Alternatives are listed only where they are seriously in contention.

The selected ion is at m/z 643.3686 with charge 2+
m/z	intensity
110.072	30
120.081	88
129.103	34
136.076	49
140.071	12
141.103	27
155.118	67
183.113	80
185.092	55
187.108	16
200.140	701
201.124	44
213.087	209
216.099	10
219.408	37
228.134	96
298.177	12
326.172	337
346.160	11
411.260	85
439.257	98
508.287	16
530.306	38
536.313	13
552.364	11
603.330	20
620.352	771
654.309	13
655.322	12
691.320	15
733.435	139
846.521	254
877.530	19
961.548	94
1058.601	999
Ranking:
1. NIPDLLPGRKY (very high)
Modified residues: none
Chemical formula: C59H96N16O16
Intensity explained: 85%
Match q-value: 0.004
Source protein: Fibronectin (FN1, P02751)
Taxon: Homo sapiens
Measured neutral mass: 1284.723 Da
Stretches of unproven order: N1-I2, P7-Y11
Assigned peaks: 136.076 immonium Y, 185.092 internal PD-CO, 200.140 a2, 213.087 internal PD, 228.134 b2, 326.172 internal IPD, 439.257 internal IPDL, 536.313 internal PDLLP, 603.330 y5-NH3, 620.352 y5, 733.435 y6, 846.521 y7, 961.548 y8, 1058.601 y9

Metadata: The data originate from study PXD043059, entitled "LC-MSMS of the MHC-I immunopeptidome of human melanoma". In terms of species, the sample is from Homo sapiens. Experimental condition: extract: MHC class I immunoprecipitated peptides. Digestion: none; peptides measured without protease treatment. Tandem mass spectra were obtained on orbitrap.